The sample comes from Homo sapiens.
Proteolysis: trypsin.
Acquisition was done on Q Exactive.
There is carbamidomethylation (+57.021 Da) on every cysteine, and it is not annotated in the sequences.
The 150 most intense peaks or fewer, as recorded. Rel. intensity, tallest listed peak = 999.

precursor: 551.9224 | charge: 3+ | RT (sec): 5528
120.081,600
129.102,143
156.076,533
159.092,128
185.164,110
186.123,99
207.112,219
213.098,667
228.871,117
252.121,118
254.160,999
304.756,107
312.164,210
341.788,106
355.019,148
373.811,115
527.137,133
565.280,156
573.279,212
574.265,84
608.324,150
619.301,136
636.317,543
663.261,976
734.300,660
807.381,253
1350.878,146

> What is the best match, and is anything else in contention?
RPS[+79.9663]QNAISFFNVGH 0.99

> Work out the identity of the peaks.
156.076 is y1+, 213.098 is y2+, 312.164 is y3+, 573.279 is y5+, 807.381 is y7+, 254.160 is b2+, 663.261 is b5+, 734.300 is b6+, 565.280 is b5-H3PO4+, 636.317 is b6-H3PO4+, 120.081 is imm F